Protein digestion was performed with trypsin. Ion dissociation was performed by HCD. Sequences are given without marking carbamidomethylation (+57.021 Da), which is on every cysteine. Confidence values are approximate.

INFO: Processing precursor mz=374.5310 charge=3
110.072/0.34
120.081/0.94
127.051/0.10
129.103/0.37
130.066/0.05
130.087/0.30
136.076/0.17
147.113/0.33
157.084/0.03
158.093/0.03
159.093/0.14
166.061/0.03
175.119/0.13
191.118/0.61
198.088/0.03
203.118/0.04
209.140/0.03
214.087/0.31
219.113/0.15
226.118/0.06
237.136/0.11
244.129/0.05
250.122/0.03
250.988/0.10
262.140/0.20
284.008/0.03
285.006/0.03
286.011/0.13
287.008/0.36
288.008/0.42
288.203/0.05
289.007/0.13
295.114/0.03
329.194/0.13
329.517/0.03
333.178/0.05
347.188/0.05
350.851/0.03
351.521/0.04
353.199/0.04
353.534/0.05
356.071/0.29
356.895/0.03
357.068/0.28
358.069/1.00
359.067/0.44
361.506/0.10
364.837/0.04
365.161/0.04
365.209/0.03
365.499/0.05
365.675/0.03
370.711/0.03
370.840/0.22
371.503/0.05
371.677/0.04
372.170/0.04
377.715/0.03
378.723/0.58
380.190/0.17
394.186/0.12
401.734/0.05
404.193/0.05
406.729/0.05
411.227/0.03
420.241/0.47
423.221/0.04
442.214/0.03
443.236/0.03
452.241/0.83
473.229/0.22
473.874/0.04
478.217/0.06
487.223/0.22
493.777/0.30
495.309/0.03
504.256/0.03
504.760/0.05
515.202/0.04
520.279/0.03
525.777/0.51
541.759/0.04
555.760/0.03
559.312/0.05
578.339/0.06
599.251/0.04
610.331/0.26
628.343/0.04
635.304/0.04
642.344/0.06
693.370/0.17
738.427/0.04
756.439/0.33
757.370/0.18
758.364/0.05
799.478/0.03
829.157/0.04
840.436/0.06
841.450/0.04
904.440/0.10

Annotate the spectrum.
147.113 y_1; 262.140 y_2; 333.178 y_3; 756.439 y_7; 378.723 y_7^2; 452.241 y_8^2; 525.777 y_9^2; 350.851 y_9^3; 219.113 b_2; 129.103 y_1-H2O; 130.087 y_1-NH3; 244.129 y_2-H2O; 738.427 y_7-H2O; 420.241 y_8-CH4SO^2; 443.236 y_8-H2O^2; 493.777 y_9-CH4SO^2; 191.118 a_2; 353.199 precursor-CH4SO^3; 495.309 PRGLA internal; 610.331 PRGLAD internal; 120.081 immonium F

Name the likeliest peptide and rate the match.
#1 AFM[Oxidation]PRGLADK | 99%